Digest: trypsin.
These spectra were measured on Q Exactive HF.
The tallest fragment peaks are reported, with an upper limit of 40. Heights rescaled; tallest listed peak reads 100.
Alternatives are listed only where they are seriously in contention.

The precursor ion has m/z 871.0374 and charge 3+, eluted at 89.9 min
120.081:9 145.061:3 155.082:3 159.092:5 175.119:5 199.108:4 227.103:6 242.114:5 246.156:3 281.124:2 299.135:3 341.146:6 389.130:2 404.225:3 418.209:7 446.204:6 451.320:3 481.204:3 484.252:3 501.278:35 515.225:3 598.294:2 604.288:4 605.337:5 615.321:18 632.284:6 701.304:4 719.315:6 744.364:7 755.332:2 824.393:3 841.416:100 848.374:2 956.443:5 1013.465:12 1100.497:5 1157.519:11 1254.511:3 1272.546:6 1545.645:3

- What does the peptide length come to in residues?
  Residues: 26.

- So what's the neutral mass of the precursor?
  The calculation (m/z − 1.00728) × 3 returns 2610.090 Da.

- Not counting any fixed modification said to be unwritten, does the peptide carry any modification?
  Yes: acetylation on the N-terminus.

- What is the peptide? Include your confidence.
  [Acetyl]-ASPGSGFWSFGSEDGSGDPENPGTAR
Certainty: 99%
Other candidates: none

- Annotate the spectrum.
  175.119 (y1); 246.156 (y2); 404.225 (y4); 501.278 (y5); 615.321 (y6); 744.364 (y7); 841.416 (y8); 956.443 (y9); 1013.465 (y10); 1100.497 (y11); 1157.519 (y12); 1272.546 (y13); 701.304 (y14++); 1545.645 (y16); 484.252 (y5-NH3); 598.294 (y6-NH3); 824.393 (y8-NH3); 481.204 (b6-H2O); 145.061 (internal GS); 155.082 (internal PG); 199.108 (internal PE-CO); 227.103 (internal PE); 242.114 (internal SPG); 299.135 (internal PGSG); 341.146 (internal PEN); 389.130 (internal GSED); 446.204 (internal PGSGF); 632.284 (internal PGSGFW); 120.081 (F immonium); 159.092 (W immonium)

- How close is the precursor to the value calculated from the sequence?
  Compared with the calculated m/z (871.0371), the error amounts to +0.3 ppm.

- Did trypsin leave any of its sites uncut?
  No site was missed.

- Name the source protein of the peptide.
  Glutamate decarboxylase 2 (Gad2, Q05683), residues 2 to 27.

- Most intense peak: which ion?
  The peak at m/z 841.416 is y8: the last 8 residues (PENPGTAR), charge 1+.